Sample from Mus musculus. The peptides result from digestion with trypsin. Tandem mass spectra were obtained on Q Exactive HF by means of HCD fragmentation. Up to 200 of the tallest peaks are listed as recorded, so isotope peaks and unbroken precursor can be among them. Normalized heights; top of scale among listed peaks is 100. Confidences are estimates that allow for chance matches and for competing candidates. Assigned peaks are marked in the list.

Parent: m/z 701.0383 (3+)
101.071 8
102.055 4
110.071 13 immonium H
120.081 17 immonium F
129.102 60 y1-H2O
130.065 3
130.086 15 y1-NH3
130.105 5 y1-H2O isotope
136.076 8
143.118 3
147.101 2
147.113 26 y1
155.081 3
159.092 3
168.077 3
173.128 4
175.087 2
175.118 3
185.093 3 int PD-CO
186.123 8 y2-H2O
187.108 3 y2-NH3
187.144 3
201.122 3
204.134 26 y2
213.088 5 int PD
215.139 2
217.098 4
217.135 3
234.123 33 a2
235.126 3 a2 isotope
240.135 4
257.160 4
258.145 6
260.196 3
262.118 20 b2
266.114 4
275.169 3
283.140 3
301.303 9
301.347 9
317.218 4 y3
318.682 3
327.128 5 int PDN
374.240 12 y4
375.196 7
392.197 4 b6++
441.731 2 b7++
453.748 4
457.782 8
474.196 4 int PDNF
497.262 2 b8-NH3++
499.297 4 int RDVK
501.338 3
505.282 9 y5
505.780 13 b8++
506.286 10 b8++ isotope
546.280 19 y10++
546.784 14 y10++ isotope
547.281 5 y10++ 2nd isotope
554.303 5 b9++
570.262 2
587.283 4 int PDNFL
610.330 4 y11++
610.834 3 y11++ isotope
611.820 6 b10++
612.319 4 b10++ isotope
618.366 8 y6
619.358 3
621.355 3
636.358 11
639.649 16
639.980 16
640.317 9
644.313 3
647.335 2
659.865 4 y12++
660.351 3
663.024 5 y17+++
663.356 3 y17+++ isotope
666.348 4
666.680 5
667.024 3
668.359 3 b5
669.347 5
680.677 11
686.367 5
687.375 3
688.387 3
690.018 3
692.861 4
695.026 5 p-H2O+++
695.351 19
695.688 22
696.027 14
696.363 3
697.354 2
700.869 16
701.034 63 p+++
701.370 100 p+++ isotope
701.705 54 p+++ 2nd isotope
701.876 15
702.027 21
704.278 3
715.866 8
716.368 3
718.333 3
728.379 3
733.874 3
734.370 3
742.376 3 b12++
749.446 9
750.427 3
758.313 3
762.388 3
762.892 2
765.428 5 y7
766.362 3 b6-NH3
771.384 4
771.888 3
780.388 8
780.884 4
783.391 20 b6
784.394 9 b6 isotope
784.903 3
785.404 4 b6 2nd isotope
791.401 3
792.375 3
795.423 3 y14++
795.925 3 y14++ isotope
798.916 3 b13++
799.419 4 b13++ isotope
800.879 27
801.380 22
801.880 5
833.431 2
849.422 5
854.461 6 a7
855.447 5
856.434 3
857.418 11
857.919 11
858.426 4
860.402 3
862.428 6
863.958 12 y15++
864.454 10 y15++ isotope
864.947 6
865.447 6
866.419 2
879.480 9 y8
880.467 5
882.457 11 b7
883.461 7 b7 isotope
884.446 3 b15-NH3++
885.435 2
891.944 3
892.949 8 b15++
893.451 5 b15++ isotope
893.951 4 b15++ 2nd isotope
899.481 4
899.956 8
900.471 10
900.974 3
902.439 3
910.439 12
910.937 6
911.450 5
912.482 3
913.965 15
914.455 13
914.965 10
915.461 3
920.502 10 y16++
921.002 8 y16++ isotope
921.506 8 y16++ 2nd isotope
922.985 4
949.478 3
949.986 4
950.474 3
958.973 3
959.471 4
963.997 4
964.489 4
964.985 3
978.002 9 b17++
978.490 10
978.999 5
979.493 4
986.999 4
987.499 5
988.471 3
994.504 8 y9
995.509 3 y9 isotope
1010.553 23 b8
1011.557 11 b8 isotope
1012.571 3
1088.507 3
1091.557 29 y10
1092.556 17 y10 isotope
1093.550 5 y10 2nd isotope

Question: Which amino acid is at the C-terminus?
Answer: K = lysine.

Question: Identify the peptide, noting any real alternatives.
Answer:
1. NFIHRDVKPDNFLMGLGK [99%]